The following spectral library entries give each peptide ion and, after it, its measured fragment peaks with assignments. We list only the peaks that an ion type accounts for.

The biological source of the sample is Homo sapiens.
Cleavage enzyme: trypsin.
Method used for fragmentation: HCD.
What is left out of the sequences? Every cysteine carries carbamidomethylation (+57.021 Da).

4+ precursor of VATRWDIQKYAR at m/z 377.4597
112.09 ... 2% = immonium R-NH3,
136.08 ... 8% = immonium Y,
143.12 ... 22% = a2,
157.11 ... 2% = y1-H2O,
158.09 ... 6% = y1-NH3,
159.09 ... 2% = immonium W,
171.11 ... 8% = b2,
175.12 ... 32% = y1,
207.11 ... 4% = internal-YA-CO,
229.13 ... 5% = y2-NH3,
235.11 ... 2% = internal-YA,
242.15 ... 6% = internal-IQ,
246.16 ... 24% = y2,
258.16 ... 2% = internal-TR,
260.65 ... 6% = y4-NH3^2,
269.16 ... 6% = y4^2,
324.68 ... 16% = y5-NH3^2,
329.19 ... 8% = internal-ATR,
381.22 ... 2% = y6-NH3^2,
389.73 ... 14% = y6^2,
392.19 ... 5% = y3-NH3,
409.22 ... 95% = y3,
446.24 ... 9% = y10^3,
469.92 ... 15% = y11^3,
470.25 ... 15% = y11^3+i,
520.28 ... 9% = y4-NH3,
537.31 ... 100% = y4,
559.26 ... 43% = internal-TRWD,
648.35 ... 22% = y5-NH3,
665.37 ... 26% = y5,
729.37 ... 4% = b6
Est. probability: 99%

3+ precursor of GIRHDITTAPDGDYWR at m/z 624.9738
110.07 ... 23% = immonium H,
136.08 ... 83% = immonium Y,
175.12 ... 36% = y1,
185.09 ... 18% = internal-PD-CO,
213.09 ... 11% = internal-PD,
290.15 ... 33% = b5^2,
346.69 ... 29% = b6^2,
385.14 ... 8% = internal-PDGD,
388.21 ... 24% = b7-H2O^2,
397.22 ... 14% = b7^2,
438.74 ... 41% = b8-H2O^2,
447.74 ... 15% = b8^2,
454.70 ... 56% = y7^2,
474.25 ... 16% = b9-H2O^2,
483.26 ... 8% = b9^2,
524.26 ... 25% = y3,
579.30 ... 45% = b5,
692.38 ... 14% = b6,
696.31 ... 46% = y5,
775.42 ... 7% = b7-H2O,
811.33 ... 30% = y6,
876.47 ... 8% = b8-H2O,
908.39 ... 100% = y7,
937.52 ... 14% = a9,
965.52 ... 22% = b9,
979.42 ... 11% = y8,
1080.47 ... 9% = y9
Est. probability: 99%